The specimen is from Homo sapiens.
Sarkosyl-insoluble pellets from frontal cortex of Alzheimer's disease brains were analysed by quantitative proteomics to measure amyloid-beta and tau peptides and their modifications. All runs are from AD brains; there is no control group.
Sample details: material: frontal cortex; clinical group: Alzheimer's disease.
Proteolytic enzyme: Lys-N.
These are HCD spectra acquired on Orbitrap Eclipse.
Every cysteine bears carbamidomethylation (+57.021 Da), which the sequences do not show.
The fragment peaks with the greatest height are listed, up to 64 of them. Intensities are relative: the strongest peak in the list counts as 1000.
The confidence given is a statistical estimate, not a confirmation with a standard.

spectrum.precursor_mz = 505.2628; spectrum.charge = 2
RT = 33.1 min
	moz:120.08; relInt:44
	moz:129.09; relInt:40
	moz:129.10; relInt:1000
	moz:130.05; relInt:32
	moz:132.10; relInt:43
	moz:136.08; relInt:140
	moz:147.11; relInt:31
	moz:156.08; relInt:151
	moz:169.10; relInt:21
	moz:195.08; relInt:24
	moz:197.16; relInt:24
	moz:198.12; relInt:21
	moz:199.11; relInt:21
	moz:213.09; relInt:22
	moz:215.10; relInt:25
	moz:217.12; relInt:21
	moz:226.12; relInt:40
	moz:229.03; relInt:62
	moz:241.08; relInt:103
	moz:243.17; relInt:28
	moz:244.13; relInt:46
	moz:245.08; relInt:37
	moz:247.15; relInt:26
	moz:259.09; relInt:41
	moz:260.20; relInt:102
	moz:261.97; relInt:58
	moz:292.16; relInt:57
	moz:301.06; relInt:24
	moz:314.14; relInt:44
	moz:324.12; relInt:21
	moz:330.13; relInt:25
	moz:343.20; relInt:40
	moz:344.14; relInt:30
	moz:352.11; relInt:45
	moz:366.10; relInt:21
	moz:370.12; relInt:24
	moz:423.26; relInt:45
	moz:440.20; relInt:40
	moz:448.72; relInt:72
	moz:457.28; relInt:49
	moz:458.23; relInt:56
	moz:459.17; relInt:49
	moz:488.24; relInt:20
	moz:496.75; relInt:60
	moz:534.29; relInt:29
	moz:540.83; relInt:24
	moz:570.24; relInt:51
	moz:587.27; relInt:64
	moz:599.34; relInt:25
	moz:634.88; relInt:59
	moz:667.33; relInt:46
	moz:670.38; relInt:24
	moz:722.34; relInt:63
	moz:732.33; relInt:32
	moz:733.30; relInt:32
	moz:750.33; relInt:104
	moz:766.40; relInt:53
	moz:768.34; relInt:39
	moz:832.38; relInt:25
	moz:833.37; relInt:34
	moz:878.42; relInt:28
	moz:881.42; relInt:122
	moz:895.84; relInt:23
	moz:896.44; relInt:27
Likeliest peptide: KDVDEYKL, probability 99%
Formula: C45H72N10O16 | Calculated mass: 1008.5128 Da | Error: -1.7 ppm | Matched intensity: 34% | Protein: PH and SEC7 domain-containing protein 3 (PSD3, Q9NYI0) | Taxon: Homo sapiens | Measured neutral mass: 1008.511 Da | Order not shown by the fragments: none
Fragment assignments: 132.10 y1, 260.20 y2, 423.26 y3, 667.33 y5, 766.40 y6, 881.42 y7, 244.13 b2, 343.20 b3, 458.23 b4, 587.27 b5, 750.33 b6, 878.42 b7, 243.17 y2-NH3, 534.29 y4-H2O, 226.12 b2-H2O, 570.24 b5-NH3, 732.33 b6-H2O, 733.30 b6-NH3, 722.34 a6, 496.75 precursor-NH3²⁺, 330.13 int DVD, 459.17 int DVDE, 136.08 immonium Y